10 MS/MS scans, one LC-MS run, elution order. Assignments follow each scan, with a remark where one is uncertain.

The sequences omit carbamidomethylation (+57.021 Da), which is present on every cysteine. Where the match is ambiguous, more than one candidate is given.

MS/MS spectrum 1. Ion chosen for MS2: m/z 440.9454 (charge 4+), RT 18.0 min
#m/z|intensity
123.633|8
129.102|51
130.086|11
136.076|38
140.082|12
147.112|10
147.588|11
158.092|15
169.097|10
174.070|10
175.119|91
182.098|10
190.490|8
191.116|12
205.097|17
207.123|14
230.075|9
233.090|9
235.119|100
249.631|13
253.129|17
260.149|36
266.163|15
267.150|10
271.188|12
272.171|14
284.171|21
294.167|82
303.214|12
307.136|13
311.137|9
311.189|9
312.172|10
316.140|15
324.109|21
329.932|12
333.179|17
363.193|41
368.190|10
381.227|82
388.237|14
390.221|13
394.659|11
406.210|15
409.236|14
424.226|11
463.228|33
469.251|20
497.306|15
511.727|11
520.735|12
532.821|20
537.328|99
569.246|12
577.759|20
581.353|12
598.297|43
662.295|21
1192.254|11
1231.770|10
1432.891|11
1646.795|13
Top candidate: RHS[Phospho]YENDGGQPHKR (0.70); or RRHSY[Phospho]ENDGGQPHK (0.15)
The fragments do not clearly separate these candidates.
Assignments, taking the likeliest candidate:
  175.119 y1
  303.214 y2
  537.328 y4
  390.221 y7 2+
  294.167 b2
  147.588 b2 2+
  158.092 y1-NH3
  363.193 b3-H3PO4
  182.098 b3-H3PO4 2+
  230.075 int. DGG
  136.076 immonium Y

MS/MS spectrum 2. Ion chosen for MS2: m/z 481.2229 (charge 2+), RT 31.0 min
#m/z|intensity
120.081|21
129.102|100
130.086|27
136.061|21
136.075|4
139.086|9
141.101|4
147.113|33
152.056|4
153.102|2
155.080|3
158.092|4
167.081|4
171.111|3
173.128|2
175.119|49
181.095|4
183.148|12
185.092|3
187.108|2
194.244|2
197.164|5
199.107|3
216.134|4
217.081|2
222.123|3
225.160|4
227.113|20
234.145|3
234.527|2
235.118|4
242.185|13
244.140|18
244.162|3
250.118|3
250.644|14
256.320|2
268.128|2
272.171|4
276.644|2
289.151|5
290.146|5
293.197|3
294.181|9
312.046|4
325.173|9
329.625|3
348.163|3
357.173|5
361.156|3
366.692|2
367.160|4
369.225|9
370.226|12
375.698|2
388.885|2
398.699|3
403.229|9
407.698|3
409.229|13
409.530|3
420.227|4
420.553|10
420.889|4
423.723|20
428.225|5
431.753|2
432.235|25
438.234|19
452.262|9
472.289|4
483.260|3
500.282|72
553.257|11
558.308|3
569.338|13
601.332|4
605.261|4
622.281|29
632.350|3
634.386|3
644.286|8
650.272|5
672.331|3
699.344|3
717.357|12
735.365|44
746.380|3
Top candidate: KLS[Phospho]DGSFK (0.99)
Assignments:
  147.113 y1
  294.181 y2
  438.234 y4
  553.257 y5
  242.185 b2
  129.102 y1-H2O
  130.086 y1-NH3
  420.227 y4-H2O
  268.128 y5-H2O 2+
  622.281 y6-H3PO4
  735.365 y7-H3PO4
  225.160 b2-NH3
  483.260 b5-H3PO4
  717.357 b7-H3PO4
  432.235 precursor-H3PO4 2+
  120.081 immonium F

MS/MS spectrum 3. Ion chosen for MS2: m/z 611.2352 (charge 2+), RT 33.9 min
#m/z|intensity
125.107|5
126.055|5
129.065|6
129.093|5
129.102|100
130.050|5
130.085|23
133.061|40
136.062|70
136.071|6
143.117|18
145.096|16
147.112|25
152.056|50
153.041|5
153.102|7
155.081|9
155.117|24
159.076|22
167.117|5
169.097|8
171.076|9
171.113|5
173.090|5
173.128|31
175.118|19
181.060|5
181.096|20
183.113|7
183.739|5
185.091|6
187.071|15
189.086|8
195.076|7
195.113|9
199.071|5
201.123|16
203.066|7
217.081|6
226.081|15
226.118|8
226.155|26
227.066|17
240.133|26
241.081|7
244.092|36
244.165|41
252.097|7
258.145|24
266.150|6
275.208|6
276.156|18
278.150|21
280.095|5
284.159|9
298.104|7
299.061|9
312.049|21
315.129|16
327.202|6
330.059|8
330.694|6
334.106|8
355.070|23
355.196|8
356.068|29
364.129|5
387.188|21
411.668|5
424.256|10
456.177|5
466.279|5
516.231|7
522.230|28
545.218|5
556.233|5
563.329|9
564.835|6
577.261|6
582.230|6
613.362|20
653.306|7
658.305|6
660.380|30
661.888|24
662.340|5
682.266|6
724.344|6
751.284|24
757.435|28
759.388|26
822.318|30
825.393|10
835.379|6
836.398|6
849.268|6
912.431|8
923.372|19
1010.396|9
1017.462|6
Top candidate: LSTAS[Phospho]CPT[Phospho]PK (0.99)
Assignments:
  147.112 y1
  244.165 y2
  522.230 y4
  682.266 y5
  849.268 y6
  201.123 b2
  129.102 y1-H2O
  130.085 y1-NH3
  226.155 y2-H2O
  327.202 y3-H3PO4
  424.256 y4-H3PO4
  751.284 y6-H3PO4
  822.318 y7-H3PO4
  411.668 y7-H3PO4 2+
  923.372 y8-H3PO4
  1010.396 y9-H3PO4
  183.113 b2-H2O
  284.159 b3-H2O
  355.196 b4-H2O
  173.128 a2

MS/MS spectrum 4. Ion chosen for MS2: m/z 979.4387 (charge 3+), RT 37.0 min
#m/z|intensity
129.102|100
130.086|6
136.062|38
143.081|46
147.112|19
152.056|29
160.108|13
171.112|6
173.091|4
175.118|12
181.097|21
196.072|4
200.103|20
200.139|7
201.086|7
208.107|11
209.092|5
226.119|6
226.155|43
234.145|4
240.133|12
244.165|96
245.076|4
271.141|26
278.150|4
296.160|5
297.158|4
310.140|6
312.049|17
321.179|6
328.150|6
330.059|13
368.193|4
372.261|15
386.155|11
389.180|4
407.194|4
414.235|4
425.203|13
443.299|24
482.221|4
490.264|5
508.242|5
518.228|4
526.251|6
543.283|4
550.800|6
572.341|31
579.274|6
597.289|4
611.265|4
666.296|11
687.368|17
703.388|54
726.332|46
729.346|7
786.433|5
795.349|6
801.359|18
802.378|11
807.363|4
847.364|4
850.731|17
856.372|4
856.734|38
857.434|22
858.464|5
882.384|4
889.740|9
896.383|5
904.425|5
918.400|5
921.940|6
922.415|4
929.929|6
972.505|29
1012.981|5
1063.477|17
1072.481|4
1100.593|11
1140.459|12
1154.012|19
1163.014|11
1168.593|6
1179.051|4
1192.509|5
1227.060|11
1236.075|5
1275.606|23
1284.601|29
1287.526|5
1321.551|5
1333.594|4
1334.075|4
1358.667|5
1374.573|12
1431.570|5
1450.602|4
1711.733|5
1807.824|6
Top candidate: AAQPPTETAES[Phospho]SQAEEEKDAVDEAKPK (0.45); or AAQPPTETAESS[Phospho]QAEEEKDAVDEAKPK (0.45)
Too few site-determining ions to place the modification firmly.
Assignments, taking the likeliest candidate:
  147.112 y1
  244.165 y2
  372.261 y3
  443.299 y4
  572.341 y5
  687.368 y6
  786.433 y7
  972.505 y9
  1100.593 y10
  550.800 y10 2+
  1358.667 y12
  1333.594 y24 2+
  143.081 b2
  271.141 b3
  368.193 b4
  129.102 y1-H2O
  130.086 y1-NH3
  226.155 y2-H2O
  921.940 y17-H3PO4 2+
  1236.075 y23-H3PO4 2+
  1284.601 y24-H3PO4 2+
  1431.570 b14-H2O
  278.150 int. PPT-H2O
  296.160 int. PPT
  297.158 int. AQP
  310.140 int. PTE-H2O
  328.150 int. PTE
  414.235 int. KDAV
  425.203 int. PPTE
  526.251 int. PPTET
  597.289 int. PPTETA

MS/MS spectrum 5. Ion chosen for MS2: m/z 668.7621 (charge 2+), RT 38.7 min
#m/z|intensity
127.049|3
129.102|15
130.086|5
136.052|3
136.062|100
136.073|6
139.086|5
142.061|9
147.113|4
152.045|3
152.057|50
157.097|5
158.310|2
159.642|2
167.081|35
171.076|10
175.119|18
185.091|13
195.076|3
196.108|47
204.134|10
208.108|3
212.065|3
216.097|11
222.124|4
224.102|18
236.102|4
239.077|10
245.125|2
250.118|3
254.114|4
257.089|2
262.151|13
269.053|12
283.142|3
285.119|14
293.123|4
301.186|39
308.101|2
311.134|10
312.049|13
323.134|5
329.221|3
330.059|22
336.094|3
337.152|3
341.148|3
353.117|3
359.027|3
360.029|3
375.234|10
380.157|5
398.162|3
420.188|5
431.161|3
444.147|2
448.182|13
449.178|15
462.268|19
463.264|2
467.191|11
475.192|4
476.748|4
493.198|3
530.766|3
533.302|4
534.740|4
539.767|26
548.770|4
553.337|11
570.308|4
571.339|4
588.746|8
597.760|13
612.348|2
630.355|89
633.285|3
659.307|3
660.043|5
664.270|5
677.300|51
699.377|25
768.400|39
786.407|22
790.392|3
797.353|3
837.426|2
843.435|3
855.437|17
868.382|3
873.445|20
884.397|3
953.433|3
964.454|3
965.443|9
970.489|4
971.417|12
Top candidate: TS[Phospho]PSSS[Phospho]PASLSR (0.80); or T[Phospho]SPSSS[Phospho]PASLSR (0.20)
Too few site-determining ions to place the modification firmly.
Assignments, taking the likeliest candidate:
  175.119 y1
  262.151 y2
  375.234 y3
  462.268 y4
  533.302 y5
  630.355 y6
  797.353 y7
  971.417 y9
  534.740 y10 2+
  269.053 b2
  245.125 y2-NH3
  612.348 y6-H2O
  699.377 y7-H3PO4
  786.407 y8-H3PO4
  873.445 y9-H3PO4
  970.489 y10-H3PO4
  171.076 b2-H3PO4
  336.094 int. S[Phospho]PA

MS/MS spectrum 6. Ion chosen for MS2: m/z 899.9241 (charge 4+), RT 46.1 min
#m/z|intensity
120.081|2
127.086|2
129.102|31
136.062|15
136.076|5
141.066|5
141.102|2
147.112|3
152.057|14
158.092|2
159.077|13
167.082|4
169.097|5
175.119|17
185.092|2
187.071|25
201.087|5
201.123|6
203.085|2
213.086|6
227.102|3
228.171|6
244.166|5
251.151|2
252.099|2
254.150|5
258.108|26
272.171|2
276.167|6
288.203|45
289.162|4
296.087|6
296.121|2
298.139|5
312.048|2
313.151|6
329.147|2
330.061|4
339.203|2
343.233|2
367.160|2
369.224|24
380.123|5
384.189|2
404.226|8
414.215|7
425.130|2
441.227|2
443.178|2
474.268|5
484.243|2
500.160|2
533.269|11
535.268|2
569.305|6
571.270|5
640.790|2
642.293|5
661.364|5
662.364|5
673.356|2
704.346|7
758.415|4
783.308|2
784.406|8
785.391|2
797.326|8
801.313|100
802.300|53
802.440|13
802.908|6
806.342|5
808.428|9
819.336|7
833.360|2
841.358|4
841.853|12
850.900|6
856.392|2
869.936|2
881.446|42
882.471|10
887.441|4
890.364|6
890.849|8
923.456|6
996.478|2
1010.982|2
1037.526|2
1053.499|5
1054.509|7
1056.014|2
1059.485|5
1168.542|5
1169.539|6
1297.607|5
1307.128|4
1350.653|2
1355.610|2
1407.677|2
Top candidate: GEAMATVVKPEESPAEVTS[Phospho]PVGPEKDPGSAAEPPR (0.70); or GEAMATVVKPEESPAEVT[Phospho]SPVGPEKDPGSAAEPPR (0.10); or GEAMATVVKPEES[Phospho]PAEVTSPVGPEKDPGSAAEPPR (0.10)
Too few site-determining ions to place the modification firmly.
Assignments, taking the likeliest candidate:
  175.119 y1
  272.171 y2
  369.224 y3
  569.305 y5
  881.446 y9
  441.227 y9 2+
  996.478 y10
  1350.653 y13
  1407.677 y14
  704.346 y14 2+
  535.268 y16 3+
  1355.610 y26 2+
  187.071 b2
  258.108 b3
  158.092 y1-NH3
  384.189 y8-NH3 2+
  887.441 y18-H3PO4 2+
  1169.539 y23-NH3 2+
  642.293 b7-H2O
  159.077 a2
  254.150 int. PVG
  298.139 int. PAE
  313.151 int. PGSA
  443.178 int. PEES
  484.243 int. KPEE

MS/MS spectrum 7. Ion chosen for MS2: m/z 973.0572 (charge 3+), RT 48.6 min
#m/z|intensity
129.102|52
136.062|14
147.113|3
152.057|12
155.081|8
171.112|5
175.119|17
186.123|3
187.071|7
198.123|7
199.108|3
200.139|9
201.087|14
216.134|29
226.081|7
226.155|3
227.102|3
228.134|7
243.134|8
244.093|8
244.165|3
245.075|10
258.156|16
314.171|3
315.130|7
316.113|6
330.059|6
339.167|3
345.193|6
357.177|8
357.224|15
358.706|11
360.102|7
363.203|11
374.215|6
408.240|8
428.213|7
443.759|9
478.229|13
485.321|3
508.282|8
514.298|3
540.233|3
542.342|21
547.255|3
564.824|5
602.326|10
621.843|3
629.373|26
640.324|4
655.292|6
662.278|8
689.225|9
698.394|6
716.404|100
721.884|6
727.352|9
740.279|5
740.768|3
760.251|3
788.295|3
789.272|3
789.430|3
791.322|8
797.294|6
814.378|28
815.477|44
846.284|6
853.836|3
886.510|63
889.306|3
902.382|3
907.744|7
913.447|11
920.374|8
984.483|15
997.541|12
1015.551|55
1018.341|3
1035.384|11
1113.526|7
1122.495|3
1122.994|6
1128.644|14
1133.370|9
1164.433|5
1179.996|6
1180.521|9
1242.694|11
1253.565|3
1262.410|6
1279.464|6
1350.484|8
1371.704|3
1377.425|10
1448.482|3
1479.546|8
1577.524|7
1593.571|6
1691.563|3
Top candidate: SKFDS[Phospho]DEEDEDAENLEAVSSGKVT[Phospho]R (0.98)
Assignments:
  175.119 y1
  640.324 y5
  727.352 y6
  814.378 y7
  913.447 y8
  984.483 y9
  1113.526 y10
  216.134 b2
  363.203 b3
  478.229 b4
  760.251 b6
  889.306 b7
  1018.341 b8
  1133.370 b9
  1262.410 b10
  1377.425 b11
  689.225 b11 2+
  1448.482 b12
  1577.524 b13
  789.272 b13 2+
  1691.563 b14
  846.284 b14 2+
  258.156 y2-H3PO4
  357.224 y3-H3PO4
  485.321 y4-H3PO4
  542.342 y5-H3PO4
  629.373 y6-H3PO4
  716.404 y7-H3PO4
  358.706 y7-H3PO4 2+
  815.477 y8-H3PO4
  408.240 y8-H3PO4 2+
  886.510 y9-H3PO4
  443.759 y9-H3PO4 2+
  1015.551 y10-H3PO4
  508.282 y10-H3PO4 2+
  1128.644 y11-H3PO4
  564.824 y11-H3PO4 2+
  1242.694 y12-H3PO4
  621.843 y12-H3PO4 2+
  1371.704 y13-H3PO4
  721.884 y14-H3PO4 2+
  198.123 b2-H2O
  199.108 b2-NH3
  345.193 b3-H2O
  547.255 b5-H3PO4
  662.278 b6-H3PO4
  791.322 b7-H3PO4
  920.374 b8-H3PO4
  1035.384 b9-H3PO4
  1164.433 b10-H3PO4
  1279.464 b11-H3PO4
  1350.484 b12-H3PO4
  1479.546 b13-H3PO4
  740.279 b13-H3PO4 2+
  1593.571 b14-H3PO4
  797.294 b14-H3PO4 2+
  853.836 b15-H3PO4 2+
  171.112 int. AV
  186.123 int. GK
  187.071 int. DA
  200.139 int. NL-CO
  201.087 int. AE
  226.081 int. EN-H2O
  228.134 int. NL
  243.134 int. LE
  244.093 int. EN
  245.075 int. DE
  314.171 int. LEA
  315.130 int. AEN
  316.113 int. EDA
  339.167 int. ENL-H2O
  357.177 int. ENL
  360.102 int. DED
  428.213 int. AENL

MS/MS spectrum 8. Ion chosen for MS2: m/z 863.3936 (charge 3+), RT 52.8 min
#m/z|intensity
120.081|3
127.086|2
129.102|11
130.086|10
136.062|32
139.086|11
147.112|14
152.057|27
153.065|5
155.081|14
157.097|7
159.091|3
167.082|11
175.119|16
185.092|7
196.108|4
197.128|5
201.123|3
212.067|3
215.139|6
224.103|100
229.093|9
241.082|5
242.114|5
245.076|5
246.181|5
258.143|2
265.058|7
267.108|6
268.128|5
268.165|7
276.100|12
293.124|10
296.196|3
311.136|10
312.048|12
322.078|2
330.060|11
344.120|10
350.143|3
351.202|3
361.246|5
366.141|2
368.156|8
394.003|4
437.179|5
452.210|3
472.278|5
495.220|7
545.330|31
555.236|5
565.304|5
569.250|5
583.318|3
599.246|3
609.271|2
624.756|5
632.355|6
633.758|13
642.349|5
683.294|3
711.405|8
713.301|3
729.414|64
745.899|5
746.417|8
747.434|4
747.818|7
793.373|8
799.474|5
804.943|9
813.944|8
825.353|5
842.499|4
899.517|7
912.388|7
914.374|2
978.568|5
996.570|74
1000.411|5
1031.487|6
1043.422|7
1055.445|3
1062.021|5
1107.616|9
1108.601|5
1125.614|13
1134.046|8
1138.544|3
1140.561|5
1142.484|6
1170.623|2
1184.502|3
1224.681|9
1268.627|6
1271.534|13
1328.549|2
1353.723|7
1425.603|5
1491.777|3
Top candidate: S[Phospho]PGSGSQSSGWHEVEPGLPSPSTLK (0.95)
Assignments:
  147.112 y1
  361.246 y3
  545.330 y5
  632.355 y6
  729.414 y7
  842.499 y8
  899.517 y9
  996.570 y10
  1125.614 y11
  1224.681 y12
  1353.723 y13
  745.899 y14 2+
  1062.021 y20 2+
  1134.046 y22 2+
  265.058 b2
  322.078 b3
  129.102 y1-H2O
  130.086 y1-NH3
  711.405 y7-H2O
  978.568 y10-H2O
  167.082 b2-H3PO4
  224.103 b3-H3PO4
  311.136 b4-H3PO4
  368.156 b5-H3PO4
  1000.411 b11-H3PO4
  633.758 b13-H3PO4 2+
  683.294 b14-H3PO4 2+
  747.818 b15-H3PO4 2+
  127.086 int. PG-CO
  155.081 int. PG
  157.097 int. PS-CO
  185.092 int. PS
  197.128 int. TL-H2O
  215.139 int. TL
  242.114 int. PGS
  267.108 int. HE
  268.165 int. PGL
  495.220 int. HEVE
  159.091 immonium W

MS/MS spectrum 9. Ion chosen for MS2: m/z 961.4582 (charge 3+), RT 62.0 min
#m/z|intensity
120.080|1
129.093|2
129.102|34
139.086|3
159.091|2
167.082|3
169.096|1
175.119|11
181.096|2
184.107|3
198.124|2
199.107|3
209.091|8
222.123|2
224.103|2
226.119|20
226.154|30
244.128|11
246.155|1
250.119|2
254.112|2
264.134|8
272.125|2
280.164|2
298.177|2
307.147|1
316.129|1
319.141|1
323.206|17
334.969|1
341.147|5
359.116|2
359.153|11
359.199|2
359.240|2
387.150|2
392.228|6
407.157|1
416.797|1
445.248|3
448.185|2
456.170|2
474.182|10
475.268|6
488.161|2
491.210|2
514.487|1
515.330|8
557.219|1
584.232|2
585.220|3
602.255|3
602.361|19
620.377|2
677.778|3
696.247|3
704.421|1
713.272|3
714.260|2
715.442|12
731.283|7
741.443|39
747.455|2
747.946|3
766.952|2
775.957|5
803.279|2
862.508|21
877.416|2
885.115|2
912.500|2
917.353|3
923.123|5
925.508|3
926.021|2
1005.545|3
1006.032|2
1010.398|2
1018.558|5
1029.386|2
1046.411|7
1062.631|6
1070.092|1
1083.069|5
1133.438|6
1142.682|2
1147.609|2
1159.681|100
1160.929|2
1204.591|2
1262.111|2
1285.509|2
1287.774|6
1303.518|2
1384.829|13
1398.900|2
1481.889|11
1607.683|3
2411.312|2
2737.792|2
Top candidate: DKDDQEWESTS[Phospho]PPKPTVFISGVIAR (0.98)
Assignments:
  175.119 y1
  246.155 y2
  359.240 y3
  515.330 y5
  602.361 y6
  715.442 y7
  862.508 y8
  1062.631 y10
  1159.681 y11
  1287.774 y12
  1384.829 y13
  1481.889 y14
  741.443 y14 2+
  244.128 b2
  359.153 b3
  474.182 b4
  731.283 b6
  917.353 b7
  1046.411 b8
  1133.438 b9
  775.957 y15-H3PO4 2+
  226.119 b2-H2O
  341.147 b3-H2O
  456.170 b4-H2O
  584.232 b5-H2O
  585.220 b5-NH3
  713.272 b6-H2O
  714.260 b6-NH3
  1029.386 b8-NH3
  1303.518 b11-H3PO4
  181.096 int. PT-H2O
  199.107 int. PT
  226.154 int. PK
  280.164 int. PTV-H2O
  298.177 int. PTV
  316.129 int. EW
  323.206 int. PPK
  488.161 int. DDQE
  620.377 int. PPKPTV
  120.080 immonium F
  159.091 immonium W

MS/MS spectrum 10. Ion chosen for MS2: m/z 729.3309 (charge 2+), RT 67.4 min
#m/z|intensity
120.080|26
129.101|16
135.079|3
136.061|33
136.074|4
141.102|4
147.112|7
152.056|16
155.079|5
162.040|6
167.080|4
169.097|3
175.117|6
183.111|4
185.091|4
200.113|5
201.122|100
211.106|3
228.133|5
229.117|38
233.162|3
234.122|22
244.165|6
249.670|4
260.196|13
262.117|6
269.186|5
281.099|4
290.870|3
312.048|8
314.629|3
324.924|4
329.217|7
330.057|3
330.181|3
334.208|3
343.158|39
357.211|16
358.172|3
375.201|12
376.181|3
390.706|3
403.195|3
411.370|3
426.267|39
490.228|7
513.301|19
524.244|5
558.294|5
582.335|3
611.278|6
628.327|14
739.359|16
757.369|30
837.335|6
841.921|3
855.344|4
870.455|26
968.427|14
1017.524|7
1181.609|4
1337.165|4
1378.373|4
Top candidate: DLNFLEDSPS[Phospho]LK (0.99)
Assignments:
  147.112 y1
  260.196 y2
  524.244 y4
  611.278 y5
  855.344 y7
  968.427 y8
  229.117 b2
  343.158 b3
  490.228 b4
  129.101 y1-H2O
  329.217 y3-H3PO4
  426.267 y4-H3PO4
  513.301 y5-H3PO4
  628.327 y6-H3PO4
  757.369 y7-H3PO4
  837.335 y7-H2O
  870.455 y8-H3PO4
  1017.524 y9-H3PO4
  211.106 b2-H2O
  201.122 a2
  167.080 int. SP-H2O
  185.091 int. SP
  228.133 int. LN
  234.122 int. NF-CO
  262.117 int. NF
  375.201 int. LNF
  120.080 immonium F

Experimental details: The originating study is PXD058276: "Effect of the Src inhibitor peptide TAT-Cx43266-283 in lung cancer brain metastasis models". Sample origin: Mus musculus. Recorded for this sample: extract: phosphopeptides (titanium dioxide enrichment). Peptides were generated by digestion with trypsin. Measured on Q Exactive.